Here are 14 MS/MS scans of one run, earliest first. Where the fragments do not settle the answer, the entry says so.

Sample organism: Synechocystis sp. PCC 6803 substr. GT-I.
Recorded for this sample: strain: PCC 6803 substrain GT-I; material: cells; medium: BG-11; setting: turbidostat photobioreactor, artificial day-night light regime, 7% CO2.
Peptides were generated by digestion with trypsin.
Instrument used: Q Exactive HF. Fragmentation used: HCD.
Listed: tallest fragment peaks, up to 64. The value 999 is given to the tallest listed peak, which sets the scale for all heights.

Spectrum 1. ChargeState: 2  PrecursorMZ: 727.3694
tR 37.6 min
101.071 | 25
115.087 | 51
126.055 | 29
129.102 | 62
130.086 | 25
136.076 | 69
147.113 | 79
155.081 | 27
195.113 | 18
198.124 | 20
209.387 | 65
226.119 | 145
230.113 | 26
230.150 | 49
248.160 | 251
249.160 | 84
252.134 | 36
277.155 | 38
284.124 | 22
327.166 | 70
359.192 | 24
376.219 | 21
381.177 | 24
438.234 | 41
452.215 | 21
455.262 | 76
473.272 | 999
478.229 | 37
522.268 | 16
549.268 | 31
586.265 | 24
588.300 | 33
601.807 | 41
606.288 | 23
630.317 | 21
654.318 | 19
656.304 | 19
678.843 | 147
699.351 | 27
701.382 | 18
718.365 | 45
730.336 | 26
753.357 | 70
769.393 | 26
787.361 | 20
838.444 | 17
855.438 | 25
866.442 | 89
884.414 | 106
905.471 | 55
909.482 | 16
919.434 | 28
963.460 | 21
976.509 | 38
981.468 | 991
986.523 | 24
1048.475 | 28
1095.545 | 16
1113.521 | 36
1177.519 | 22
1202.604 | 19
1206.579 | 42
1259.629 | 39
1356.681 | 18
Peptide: PPGPEAGFIDPQTK - 0.99
Intensity explained: 82% | Cleavages seen: 12 of 13 | Measured neutral mass: 1452.724 Da
Peak identities: 147.113 [y1] | 248.160 [y2] | 376.219 [y3] | 473.272 [y4] | 588.300 [y5] | 701.382 [y6] | 905.471 [y8] | 976.509 [y9] | 1202.604 [y11] | 601.807 [y11(2+)] | 1259.629 [y12] | 630.317 [y12(2+)] | 1356.681 [y13] | 678.843 [y13(2+)] | 195.113 [b2] | 252.134 [b3] | 478.229 [b5] | 549.268 [b6] | 606.288 [b7] | 753.357 [b8] | 866.442 [b9] | 981.468 [b10] | 1206.579 [b12] | 129.102 [y1-H2O] | 130.086 [y1-NH3] | 230.150 [y2-H2O] | 359.192 [y3-NH3] | 455.262 [y4-H2O] | 963.460 [b10-H2O] | 838.444 [a9] | 718.365 [p-H2O(2+)] | 155.081 [internal-PG] | 198.124 [internal-PQ-CO] | 226.119 [internal-PQ] | 230.113 [internal-QT] | 284.124 [internal-GPE] | 327.166 [internal-PQT] | 381.177 [internal-PGPE] | 452.215 [internal-PGPEA] | 101.071 [immonium Q]

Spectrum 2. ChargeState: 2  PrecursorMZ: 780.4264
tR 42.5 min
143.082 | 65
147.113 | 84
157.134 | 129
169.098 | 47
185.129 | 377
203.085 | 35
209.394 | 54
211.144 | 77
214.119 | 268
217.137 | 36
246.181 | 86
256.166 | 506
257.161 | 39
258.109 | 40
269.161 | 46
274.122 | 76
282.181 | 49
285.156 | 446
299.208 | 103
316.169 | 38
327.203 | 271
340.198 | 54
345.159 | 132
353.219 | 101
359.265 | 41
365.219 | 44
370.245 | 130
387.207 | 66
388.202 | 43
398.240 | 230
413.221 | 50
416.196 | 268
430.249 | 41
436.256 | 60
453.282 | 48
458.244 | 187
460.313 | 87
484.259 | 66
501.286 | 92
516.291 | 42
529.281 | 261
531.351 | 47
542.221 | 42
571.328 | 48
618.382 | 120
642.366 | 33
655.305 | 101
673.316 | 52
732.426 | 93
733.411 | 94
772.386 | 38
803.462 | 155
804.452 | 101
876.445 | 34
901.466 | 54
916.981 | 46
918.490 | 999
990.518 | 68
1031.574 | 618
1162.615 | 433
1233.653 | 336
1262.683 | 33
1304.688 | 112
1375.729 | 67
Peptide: IAAAAMIN(deam)ANSATIVK - 0.75; IAAAAMINAN(deam)SATIVK - 0.25
Measured neutral mass: 1558.838 Da
Peak identities for the first candidate: 147.113 [y1] | 246.181 [y2] | 359.265 [y3] | 460.313 [y4] | 531.351 [y5] | 618.382 [y6] | 732.426 [y7] | 803.462 [y8] | 918.490 [y9] | 1031.574 [y10] | 516.291 [y10(2+)] | 1162.615 [y11] | 1233.653 [y12] | 1304.688 [y13] | 1375.729 [y14] | 185.129 [b2] | 256.166 [b3] | 327.203 [b4] | 398.240 [b5] | 529.281 [b6] | 642.366 [b7] | 901.466 [y9-NH3] | 157.134 [a2] | 299.208 [a4] | 370.245 [a5] | 501.286 [a6] | 143.082 [internal-AA] | 203.085 [internal-AM] | 214.119 [internal-AAA] | 274.122 [internal-AAM] | 285.156 [internal-AAAA] | 316.169 [internal-AMI] | 345.159 [internal-AAAM] | 387.207 [internal-AAMI]

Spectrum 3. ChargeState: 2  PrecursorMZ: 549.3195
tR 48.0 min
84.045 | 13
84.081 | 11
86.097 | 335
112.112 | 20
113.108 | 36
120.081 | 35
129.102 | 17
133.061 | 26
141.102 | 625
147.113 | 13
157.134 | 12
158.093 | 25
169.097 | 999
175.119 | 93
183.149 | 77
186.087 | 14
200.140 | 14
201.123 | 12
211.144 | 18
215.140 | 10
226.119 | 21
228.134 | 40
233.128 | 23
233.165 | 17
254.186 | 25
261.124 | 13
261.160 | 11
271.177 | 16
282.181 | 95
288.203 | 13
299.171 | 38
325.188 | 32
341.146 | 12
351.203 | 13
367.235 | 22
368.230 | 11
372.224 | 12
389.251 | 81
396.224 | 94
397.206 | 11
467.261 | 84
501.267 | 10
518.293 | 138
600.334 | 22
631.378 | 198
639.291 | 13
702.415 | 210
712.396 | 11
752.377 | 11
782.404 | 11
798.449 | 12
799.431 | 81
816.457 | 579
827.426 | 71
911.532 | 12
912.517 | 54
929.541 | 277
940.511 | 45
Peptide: (+26)-AAINALETLR - 0.85; other - 0.15
Intensity explained: 87% | Cleavages seen: 8 of 9 | Measured neutral mass: 1096.624 Da
Peak identities: 175.119 [y1] | 288.203 [y2] | 389.251 [y3] | 518.293 [y4] | 631.378 [y5] | 702.415 [y6] | 816.457 [y7] | 929.541 [y8] | 169.097 [b2] | 282.181 [b3] | 396.224 [b4] | 467.261 [b5] | 158.093 [y1-NH3] | 271.177 [y2-NH3] | 372.224 [y3-NH3] | 501.267 [y4-NH3] | 798.449 [y7-H2O] | 799.431 [y7-NH3] | 911.532 [y8-H2O] | 912.517 [y8-NH3] | 141.102 [a2] | 254.186 [a3] | 368.230 [a4] | 186.087 [internal-NA] | 200.140 [internal-IN-CO] | 215.140 [internal-TL] | 228.134 [internal-IN] | 299.171 [internal-AIN] | 84.045 [immonium E-H2O] | 86.097 [immonium L/I]

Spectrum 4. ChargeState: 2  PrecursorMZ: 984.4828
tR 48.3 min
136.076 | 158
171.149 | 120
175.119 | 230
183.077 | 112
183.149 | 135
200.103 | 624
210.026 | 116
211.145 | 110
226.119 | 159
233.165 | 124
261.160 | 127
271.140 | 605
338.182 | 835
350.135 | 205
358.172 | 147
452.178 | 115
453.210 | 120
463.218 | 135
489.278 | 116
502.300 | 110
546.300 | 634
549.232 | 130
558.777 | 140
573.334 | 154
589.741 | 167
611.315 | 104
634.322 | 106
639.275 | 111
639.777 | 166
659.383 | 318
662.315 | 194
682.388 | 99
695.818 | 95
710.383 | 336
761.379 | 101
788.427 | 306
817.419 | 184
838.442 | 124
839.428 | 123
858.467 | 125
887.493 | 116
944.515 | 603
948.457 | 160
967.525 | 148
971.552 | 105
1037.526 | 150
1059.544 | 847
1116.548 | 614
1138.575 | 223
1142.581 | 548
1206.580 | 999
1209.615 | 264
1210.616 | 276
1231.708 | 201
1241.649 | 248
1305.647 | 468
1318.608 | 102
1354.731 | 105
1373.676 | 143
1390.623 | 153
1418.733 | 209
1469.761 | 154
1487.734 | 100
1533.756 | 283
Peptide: AQAYDLVM(ox)N(deam)GVEIGGGSLR via the M+1 peak - 0.90
Intensity explained: 57% | Cleavages seen: 15 of 18 | Measured neutral mass: 1966.951 Da (M+1 peak)
Peak identities: 175.119 [y1] | 489.278 [y5] | 546.300 [y6] | 659.383 [y7] | 788.427 [y8] | 887.493 [y9] | 944.515 [y10] | 1059.544 [y11] | 1206.580 [y12] | 1305.647 [y13] | 1418.733 [y14] | 1533.756 [y15] | 948.457 [y18(2+)] | 200.103 [b2] | 271.140 [b3] | 549.232 [b5] | 662.315 [b6] | 761.379 [b7] | 1142.581 [y12-CH4SO] | 1241.649 [y13-CH4SO] | 1354.731 [y14-CH4SO] | 1469.761 [y15-CH4SO] | 183.077 [b2-NH3] | 634.322 [a6] | 350.135 [internal-AYD] | 463.218 [internal-AYDL] | 136.076 [immonium Y]

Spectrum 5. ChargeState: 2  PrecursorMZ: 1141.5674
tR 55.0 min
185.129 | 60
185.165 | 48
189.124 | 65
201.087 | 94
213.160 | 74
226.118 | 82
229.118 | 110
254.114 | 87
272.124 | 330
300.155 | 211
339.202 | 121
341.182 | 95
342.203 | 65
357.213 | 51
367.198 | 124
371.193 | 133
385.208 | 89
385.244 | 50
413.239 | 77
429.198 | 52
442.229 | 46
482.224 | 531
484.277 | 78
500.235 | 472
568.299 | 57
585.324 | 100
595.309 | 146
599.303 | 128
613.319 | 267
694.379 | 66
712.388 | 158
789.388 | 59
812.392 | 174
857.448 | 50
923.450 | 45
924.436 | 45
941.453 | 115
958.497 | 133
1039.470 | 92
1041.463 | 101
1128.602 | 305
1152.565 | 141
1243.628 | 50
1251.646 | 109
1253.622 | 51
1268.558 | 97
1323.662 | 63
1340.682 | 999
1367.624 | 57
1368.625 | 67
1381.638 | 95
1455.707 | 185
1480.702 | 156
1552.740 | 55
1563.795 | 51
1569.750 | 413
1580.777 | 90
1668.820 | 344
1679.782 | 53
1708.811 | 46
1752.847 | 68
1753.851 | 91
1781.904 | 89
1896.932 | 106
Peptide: unassigned
Measured neutral mass: 2281.120 Da

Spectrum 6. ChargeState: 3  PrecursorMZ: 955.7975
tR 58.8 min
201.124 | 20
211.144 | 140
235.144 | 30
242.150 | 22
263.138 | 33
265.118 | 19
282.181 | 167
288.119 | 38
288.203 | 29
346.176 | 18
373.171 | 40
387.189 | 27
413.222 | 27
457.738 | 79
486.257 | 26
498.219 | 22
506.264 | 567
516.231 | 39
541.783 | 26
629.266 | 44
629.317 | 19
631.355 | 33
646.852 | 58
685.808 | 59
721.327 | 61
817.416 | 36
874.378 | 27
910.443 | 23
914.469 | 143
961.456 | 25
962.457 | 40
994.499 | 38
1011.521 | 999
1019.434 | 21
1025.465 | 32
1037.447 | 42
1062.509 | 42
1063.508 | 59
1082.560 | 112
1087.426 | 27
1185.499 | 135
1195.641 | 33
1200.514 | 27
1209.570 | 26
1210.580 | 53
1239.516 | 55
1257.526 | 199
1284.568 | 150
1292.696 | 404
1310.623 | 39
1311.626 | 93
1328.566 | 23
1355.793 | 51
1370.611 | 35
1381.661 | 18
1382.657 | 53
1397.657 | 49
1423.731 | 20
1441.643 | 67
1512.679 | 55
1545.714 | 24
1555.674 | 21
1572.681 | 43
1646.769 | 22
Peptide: ISADVGSEDYYGIAMPLAPPGEINQTR via the M+1 peak - 0.99
Intensity explained: 71% | Cleavages seen: 16 of 26 | Measured neutral mass: 2864.371 Da (M+1 peak)
Peak identities: 631.355 [y5] | 817.416 [y7] | 914.469 [y8] | 457.738 [y8(2+)] | 1011.521 [y9] | 506.264 [y9(2+)] | 1082.560 [y10] | 541.783 [y10(2+)] | 1195.641 [y11] | 1292.696 [y12] | 646.852 [y12(2+)] | 1423.731 [y13] | 201.124 [b2] | 387.189 [b4] | 486.257 [b5] | 874.378 [b9] | 1037.447 [b10] | 1200.514 [b11] | 1257.526 [b12] | 1370.611 [b13] | 1441.643 [b14] | 1572.681 [b15] | 994.499 [y9-NH3] | 1019.434 [b10-H2O] | 1239.516 [b12-H2O] | 211.144 [internal-PL] | 242.150 [internal-GIA] | 282.181 [internal-PLA] | 373.171 [internal-SADV] | 413.222 [internal-IAMP]

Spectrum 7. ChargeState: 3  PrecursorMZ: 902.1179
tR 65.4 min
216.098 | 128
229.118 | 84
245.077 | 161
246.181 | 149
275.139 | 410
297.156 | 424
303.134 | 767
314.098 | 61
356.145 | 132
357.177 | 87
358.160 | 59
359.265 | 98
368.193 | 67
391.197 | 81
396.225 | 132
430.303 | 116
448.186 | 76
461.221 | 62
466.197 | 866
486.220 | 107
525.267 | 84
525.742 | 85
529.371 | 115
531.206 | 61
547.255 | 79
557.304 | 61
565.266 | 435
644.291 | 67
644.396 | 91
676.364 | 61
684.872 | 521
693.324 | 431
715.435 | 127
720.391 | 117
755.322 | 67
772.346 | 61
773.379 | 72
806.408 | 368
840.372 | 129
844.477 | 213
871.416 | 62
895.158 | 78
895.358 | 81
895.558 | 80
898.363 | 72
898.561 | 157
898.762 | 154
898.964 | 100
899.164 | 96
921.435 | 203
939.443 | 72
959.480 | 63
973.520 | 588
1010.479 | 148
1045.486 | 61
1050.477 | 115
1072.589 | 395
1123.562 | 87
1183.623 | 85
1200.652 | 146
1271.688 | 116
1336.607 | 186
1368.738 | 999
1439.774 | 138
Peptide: (+26)-EFYVQLDESQAPAQVEEADVAIVK - 0.90
Intensity explained: 81% | Cleavages seen: 20 of 23 | Measured neutral mass: 2703.332 Da
Peak identities: 246.181 [y2] | 359.265 [y3] | 430.303 [y4] | 529.371 [y5] | 644.396 [y6] | 715.435 [y7] | 844.477 [y8] | 973.520 [y9] | 1072.589 [y10] | 1200.652 [y11] | 1271.688 [y12] | 1368.738 [y13] | 684.872 [y13(2+)] | 1439.774 [y14] | 720.391 [y14(2+)] | 303.134 [b2] | 466.197 [b3] | 565.266 [b4] | 693.324 [b5] | 806.408 [b6] | 921.435 [b7] | 1050.477 [b8] | 1336.607 [b11] | 1183.623 [y11-NH3] | 676.364 [y13-NH3(2+)] | 448.186 [b3-H2O] | 547.255 [b4-H2O] | 275.139 [a2] | 216.098 [internal-SQ] | 229.118 [internal-LD] | 245.077 [internal-DE] | 297.156 [internal-QAP] | 357.177 [internal-QLD] | 358.160 [internal-LDE] | 368.193 [internal-QAPA] | 391.197 [internal-YVQ] | 396.225 [internal-PAQV] | 486.220 [internal-QLDE] | 525.267 [internal-PAQVE]

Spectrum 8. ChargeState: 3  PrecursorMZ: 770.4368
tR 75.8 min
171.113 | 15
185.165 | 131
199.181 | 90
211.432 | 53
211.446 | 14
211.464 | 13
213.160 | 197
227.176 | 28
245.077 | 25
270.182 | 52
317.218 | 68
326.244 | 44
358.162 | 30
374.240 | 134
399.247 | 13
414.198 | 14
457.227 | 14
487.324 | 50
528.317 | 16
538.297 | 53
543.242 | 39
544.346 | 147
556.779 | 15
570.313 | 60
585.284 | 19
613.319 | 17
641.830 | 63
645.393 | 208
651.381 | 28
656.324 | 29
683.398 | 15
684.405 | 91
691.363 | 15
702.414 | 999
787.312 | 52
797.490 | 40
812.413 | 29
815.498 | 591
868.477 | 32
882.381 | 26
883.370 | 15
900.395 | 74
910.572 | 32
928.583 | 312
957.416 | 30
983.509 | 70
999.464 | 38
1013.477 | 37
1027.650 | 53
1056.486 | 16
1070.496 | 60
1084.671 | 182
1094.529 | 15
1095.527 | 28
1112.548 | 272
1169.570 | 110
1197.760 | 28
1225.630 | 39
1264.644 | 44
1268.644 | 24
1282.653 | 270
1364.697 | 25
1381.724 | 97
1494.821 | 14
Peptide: LVIN(deam)ELNADEIGVLIGTGIGGLK - 0.95
Intensity explained: 84% | Cleavages seen: 17 of 22 | Measured neutral mass: 2308.289 Da
Peak identities: 317.218 [y3] | 374.240 [y4] | 487.324 [y5] | 544.346 [y6] | 645.393 [y7] | 702.414 [y8] | 815.498 [y9] | 928.583 [y10] | 1027.650 [y11] | 1084.671 [y12] | 1197.760 [y13] | 213.160 [b2] | 326.244 [b3] | 570.313 [b5] | 683.398 [b6] | 868.477 [b8] | 983.509 [b9] | 1112.548 [b10] | 1225.630 [b11] | 1282.653 [b12] | 1381.724 [b13] | 684.405 [y8-H2O] | 797.490 [y9-H2O] | 399.247 [y9-H2O(2+)] | 910.572 [y10-H2O] | 1094.529 [b10-H2O] | 1095.527 [b10-NH3] | 1264.644 [b12-H2O] | 1364.697 [b13-NH3] | 185.165 [a2] | 171.113 [internal-IG] | 199.181 [internal-LI-CO] | 227.176 [internal-LI] | 245.077 [internal-N(deam)E] | 270.182 [internal-IGV] | 358.162 [internal-IN(deam)E] | 414.198 [internal-LNAD] | 457.227 [internal-VIN(deam)E]

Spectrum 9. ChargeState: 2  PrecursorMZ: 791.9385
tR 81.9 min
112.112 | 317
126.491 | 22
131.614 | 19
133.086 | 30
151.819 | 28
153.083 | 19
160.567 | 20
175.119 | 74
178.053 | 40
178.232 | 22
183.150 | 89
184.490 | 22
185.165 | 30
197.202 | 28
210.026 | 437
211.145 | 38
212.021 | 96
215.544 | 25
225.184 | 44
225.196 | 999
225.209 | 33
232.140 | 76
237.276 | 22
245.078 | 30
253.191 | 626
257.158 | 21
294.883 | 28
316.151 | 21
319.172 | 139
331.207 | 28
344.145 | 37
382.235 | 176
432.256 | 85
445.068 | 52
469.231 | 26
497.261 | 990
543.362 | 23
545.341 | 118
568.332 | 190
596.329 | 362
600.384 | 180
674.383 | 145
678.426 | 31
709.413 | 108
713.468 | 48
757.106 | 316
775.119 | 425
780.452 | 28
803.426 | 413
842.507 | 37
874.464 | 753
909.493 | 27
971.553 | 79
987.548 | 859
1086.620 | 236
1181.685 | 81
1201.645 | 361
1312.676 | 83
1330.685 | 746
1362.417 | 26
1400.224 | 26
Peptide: (+26)-LLEDVLAEEILSGR - 0.85; other - 0.15
Intensity explained: 76% | Cleavages seen: 12 of 13 | Measured neutral mass: 1581.862 Da
Peak identities: 175.119 [y1] | 232.140 [y2] | 319.172 [y3] | 432.256 [y4] | 545.341 [y5] | 674.383 [y6] | 803.426 [y7] | 874.464 [y8] | 987.548 [y9] | 1086.620 [y10] | 1201.645 [y11] | 1330.685 [y12] | 253.191 [b2] | 382.235 [b3] | 497.261 [b4] | 596.329 [b5] | 709.413 [b6] | 780.452 [b7] | 909.493 [b8] | 1312.676 [y12-H2O] | 112.112 [a1] | 225.196 [a2] | 568.332 [a5] | 245.078 [internal-ED] | 344.145 [internal-EDV]

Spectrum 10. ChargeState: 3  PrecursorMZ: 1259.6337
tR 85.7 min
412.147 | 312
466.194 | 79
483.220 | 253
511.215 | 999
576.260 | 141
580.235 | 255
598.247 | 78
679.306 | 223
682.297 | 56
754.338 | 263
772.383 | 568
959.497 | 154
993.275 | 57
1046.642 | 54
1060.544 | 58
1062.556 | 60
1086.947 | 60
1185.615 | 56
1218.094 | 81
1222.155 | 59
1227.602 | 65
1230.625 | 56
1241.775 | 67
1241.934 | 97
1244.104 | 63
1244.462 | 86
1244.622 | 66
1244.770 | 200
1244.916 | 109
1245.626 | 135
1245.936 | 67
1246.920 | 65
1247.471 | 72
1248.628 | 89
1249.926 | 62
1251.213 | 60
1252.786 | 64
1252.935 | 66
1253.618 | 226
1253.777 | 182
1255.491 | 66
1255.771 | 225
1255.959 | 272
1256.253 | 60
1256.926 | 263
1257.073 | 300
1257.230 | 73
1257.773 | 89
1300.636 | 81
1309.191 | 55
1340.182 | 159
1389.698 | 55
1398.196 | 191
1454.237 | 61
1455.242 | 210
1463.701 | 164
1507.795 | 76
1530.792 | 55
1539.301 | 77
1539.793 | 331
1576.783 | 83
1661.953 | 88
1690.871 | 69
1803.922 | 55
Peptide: Q(deam)GENVSVGLLDYPVLMAADILLYDADKVPVGEDQK via the M+1 peak - 0.50; QGEN(deam)VSVGLLDYPVLMAADILLYDADKVPVGEDQK via the M+1 peak - 0.05; other - 0.45
Measured neutral mass: 3775.879 Da (M+1 peak)
Peak identities for the first candidate: 576.260 [y5] | 772.383 [y7] | 1185.615 [y11] | 1300.636 [y12] | 1463.701 [y13] | 1576.783 [y14] | 959.497 [y17(2+)] | 1389.698 [y25(2+)] | 412.147 [b4-H2O] | 511.215 [b5-H2O] | 598.247 [b6-H2O] | 754.338 [b8-H2O] | 1253.618 [p-NH3(3+)]

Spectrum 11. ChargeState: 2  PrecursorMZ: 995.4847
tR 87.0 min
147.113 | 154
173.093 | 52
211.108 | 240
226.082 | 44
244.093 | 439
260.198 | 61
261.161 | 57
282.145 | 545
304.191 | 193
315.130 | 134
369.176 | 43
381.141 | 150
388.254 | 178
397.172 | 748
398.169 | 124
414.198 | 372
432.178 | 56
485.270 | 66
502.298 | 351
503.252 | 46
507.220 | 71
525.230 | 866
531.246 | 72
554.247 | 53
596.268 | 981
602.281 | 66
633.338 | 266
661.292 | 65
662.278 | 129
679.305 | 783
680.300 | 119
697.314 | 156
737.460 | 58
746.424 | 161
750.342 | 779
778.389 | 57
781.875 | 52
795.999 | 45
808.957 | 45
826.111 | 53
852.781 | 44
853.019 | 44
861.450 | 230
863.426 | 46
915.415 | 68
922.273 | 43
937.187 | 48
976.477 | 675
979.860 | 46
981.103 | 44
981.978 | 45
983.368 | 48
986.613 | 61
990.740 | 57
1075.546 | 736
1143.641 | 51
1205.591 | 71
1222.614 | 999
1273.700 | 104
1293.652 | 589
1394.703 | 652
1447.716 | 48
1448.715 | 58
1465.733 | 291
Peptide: IN(-nh3)ADQATAFVDDLMNQIK - 0.70; other - 0.30
Measured neutral mass: 1988.955 Da
Peak identities: 147.113 [y1] | 260.198 [y2] | 388.254 [y3] | 502.298 [y4] | 633.338 [y5] | 746.424 [y6] | 861.450 [y7] | 976.477 [y8] | 1075.546 [y9] | 1222.614 [y10] | 1293.652 [y11] | 1394.703 [y12] | 1465.733 [y13] | 211.108 [b2] | 282.145 [b3] | 397.172 [b4] | 525.230 [b5] | 596.268 [b6] | 697.314 [b7] | 915.415 [b9] | 485.270 [y4-NH3] | 1205.591 [y10-NH3] | 1447.716 [y13-H2O] | 1448.715 [y13-NH3] | 507.220 [b5-H2O] | 679.305 [b7-H2O] | 750.342 [b8-H2O] | 369.176 [a4] | 173.093 [internal-AT] | 244.093 [internal-DQ] | 315.130 [internal-ADQ]

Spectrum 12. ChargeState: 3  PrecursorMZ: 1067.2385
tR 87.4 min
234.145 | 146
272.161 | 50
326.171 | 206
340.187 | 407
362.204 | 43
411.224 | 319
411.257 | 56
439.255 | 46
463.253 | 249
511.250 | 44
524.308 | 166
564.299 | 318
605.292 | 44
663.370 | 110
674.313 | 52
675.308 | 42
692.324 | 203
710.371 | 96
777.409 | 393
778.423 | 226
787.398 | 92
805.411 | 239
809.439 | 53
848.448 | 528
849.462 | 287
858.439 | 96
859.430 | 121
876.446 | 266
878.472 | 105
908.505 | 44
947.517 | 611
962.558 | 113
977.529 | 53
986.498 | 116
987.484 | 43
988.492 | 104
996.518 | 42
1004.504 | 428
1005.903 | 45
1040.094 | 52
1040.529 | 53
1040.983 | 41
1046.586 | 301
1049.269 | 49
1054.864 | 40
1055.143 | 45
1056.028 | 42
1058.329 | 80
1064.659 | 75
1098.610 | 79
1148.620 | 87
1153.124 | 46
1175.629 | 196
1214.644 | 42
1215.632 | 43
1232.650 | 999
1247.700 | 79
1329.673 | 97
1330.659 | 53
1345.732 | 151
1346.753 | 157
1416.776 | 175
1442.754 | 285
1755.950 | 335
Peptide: SALEQYLAQPDLLPLEAIGEVVANVTTQSK via the M+2 peak - 0.99
Intensity explained: 79% | Cleavages seen: 20 of 29 | Measured neutral mass: 3198.694 Da (M+2 peak)
Peak identities: 234.145 [y2] | 362.204 [y3] | 463.253 [y4] | 564.299 [y5] | 663.370 [y6] | 777.409 [y7] | 848.448 [y8] | 947.517 [y9] | 1046.586 [y10] | 1175.629 [y11] | 1232.650 [y12] | 1345.732 [y13] | 1416.776 [y14] | 1755.950 [y17] | 878.472 [y17(2+)] | 272.161 [b3] | 692.324 [b6] | 805.411 [b7] | 876.446 [b8] | 1004.504 [b9] | 1329.673 [b12] | 1442.754 [b13] | 1214.644 [y12-H2O] | 1215.632 [y12-NH3] | 1153.124 [y22-NH3(2+)] | 511.250 [b5-H2O] | 674.313 [b6-H2O] | 787.398 [b7-H2O] | 858.439 [b8-H2O] | 986.498 [b9-H2O] | 987.484 [b9-NH3] | 326.171 [internal-PDL] | 340.187 [internal-PLE] | 411.224 [internal-PLEA] | 439.255 [internal-PDLL] | 524.308 [internal-PLEAI] | 988.492 [b9-NH3 isotope]

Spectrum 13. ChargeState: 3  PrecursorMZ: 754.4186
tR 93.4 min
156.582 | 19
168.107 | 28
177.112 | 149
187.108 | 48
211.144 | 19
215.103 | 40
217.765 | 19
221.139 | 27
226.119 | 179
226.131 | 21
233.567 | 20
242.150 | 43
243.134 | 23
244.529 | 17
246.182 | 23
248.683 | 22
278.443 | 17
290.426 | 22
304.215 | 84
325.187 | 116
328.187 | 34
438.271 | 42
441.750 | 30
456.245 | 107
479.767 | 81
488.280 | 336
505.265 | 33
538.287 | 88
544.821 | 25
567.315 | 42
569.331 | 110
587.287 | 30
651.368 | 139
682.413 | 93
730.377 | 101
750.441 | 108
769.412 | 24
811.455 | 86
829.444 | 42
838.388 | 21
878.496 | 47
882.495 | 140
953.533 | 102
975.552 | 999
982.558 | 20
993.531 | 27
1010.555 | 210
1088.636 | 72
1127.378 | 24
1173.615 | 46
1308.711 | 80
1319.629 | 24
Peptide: N(deam)VLQLIEAAGYLPQVIEYVK - 0.98
Intensity explained: 85% | Cleavages seen: 16 of 19 | Measured neutral mass: 2260.234 Da
Peak identities: 246.182 [y2] | 538.287 [y4] | 651.368 [y5] | 750.441 [y6] | 878.496 [y7] | 975.552 [y8] | 488.280 [y8(2+)] | 1088.636 [y9] | 544.821 [y9(2+)] | 1308.711 [y11] | 215.103 [b2] | 328.187 [b3] | 456.245 [b4] | 569.331 [b5] | 682.413 [b6] | 811.455 [b7] | 882.495 [b8] | 953.533 [b9] | 1010.555 [b10] | 1173.615 [b11] | 479.767 [y8-NH3(2+)] | 993.531 [b10-NH3] | 187.108 [a2] | 982.558 [a10] | 211.144 [internal-LP] | 226.119 [internal-PQ] | 242.150 [internal-LQ] | 243.134 [internal-IE] | 325.187 [internal-PQV] | 438.271 [internal-LPQV] | 505.265 [internal-VIEY] | 567.315 [internal-PQVIE] | 730.377 [internal-PQVIEY]

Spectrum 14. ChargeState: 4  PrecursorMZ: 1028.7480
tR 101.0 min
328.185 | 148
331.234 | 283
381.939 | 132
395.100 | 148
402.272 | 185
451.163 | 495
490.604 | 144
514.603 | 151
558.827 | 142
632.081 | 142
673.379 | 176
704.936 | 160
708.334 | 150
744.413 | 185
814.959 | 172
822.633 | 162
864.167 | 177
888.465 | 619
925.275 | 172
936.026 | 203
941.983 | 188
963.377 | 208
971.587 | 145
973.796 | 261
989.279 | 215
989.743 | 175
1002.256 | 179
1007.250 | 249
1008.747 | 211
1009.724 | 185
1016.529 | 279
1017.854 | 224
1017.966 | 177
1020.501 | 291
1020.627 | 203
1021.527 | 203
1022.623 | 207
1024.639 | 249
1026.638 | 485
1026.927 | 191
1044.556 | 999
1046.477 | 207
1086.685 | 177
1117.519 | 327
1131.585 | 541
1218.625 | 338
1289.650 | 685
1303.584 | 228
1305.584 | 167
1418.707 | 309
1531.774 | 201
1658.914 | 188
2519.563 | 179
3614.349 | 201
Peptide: VLDMEATSQAAGELAGFGIEN(deam)QFAQLEASSGVEDELAALK via the M+1 peak - 0.75; VLDMEATSQAAGELAGFGIENQFAQ(deam)LEASSGVEDELAALK via the M+1 peak - 0.15
Measured neutral mass: 4110.963 Da (M+1 peak)
Peak identities for the first candidate: 331.234 [y3] | 402.272 [y4] | 888.465 [y8] | 1044.556 [y10] | 1131.585 [y11] | 1218.625 [y12] | 1289.650 [y13] | 1418.707 [y14] | 1531.774 [y15] | 328.185 [b3] | 1046.477 [b10] | 1117.519 [b11] | 1303.584 [b13]